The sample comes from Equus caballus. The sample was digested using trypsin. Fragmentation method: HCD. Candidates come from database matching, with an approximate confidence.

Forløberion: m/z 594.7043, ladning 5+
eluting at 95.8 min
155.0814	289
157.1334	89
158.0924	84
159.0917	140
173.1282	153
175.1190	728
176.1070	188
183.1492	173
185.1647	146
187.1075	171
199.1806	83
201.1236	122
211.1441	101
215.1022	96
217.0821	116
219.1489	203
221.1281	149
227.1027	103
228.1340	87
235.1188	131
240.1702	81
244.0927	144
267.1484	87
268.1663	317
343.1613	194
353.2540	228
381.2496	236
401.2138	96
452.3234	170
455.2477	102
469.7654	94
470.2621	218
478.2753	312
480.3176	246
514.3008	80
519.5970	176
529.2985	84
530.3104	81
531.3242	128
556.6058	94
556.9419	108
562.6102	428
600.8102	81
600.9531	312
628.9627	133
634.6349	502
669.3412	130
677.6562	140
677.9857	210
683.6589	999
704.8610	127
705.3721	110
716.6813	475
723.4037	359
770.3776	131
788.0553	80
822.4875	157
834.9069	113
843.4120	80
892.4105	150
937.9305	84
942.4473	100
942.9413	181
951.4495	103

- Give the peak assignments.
  683.66 is y_16^3+ | 175.12 is y_1 | 634.63 is y_15^3+ | 716.68 is y_17^3+ | 562.61 is y_13^3+ | 723.40 is b_7 | 268.17 is b_3 | 478.28 is y_7^2+ | 600.95 is y_14^3+ | 155.08 is b_2 | 480.32 is b_5 | 381.25 is b_4 | 353.25 is a_4 | 343.16 is internal VQD | 942.94 is y_15-17^2+ | 519.60 is y_12^3+ | 183.15 is internal PL-28 | 187.11 is internal DV-28 | 452.32 is a_5 | 892.41 is y_14-17^2+ | 244.09 is internal QD | 770.38 is y_12-17^2+ | 669.34 is y_10-17^2+ | 704.86 is y_11-17^2+ | 217.08 is internal TD | 834.91 is y_13-17^2+ | 227.10 is internal PE | 951.45 is y_15^2+ | 211.14 is internal PL | 942.45 is y_15-18^2+ | 215.10 is internal DV | 401.21 is y_3 | 469.77 is y_7-17^2+ | 228.13 is internal VQ | 158.09 is y_1-17 | 240.17 is a_3 | 600.81 is y_9-17^2+ | 843.41 is y_13^2+ | 514.30 is y_4

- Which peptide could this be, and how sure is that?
  GPLLVQDVVFTDEMAHFDRERIPER [99%]

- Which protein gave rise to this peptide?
  Catalase (CAT, P00432, Bos taurus), residues 48 to 72; number of other genes with the same peptide: 1.

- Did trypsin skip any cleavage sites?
  2 (after R19 and R21).

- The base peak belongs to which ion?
  Peak at m/z 683.6589, assigned y_16^3+: the last 16 residues (FTDEMAHFDRERIPER), charge 3+.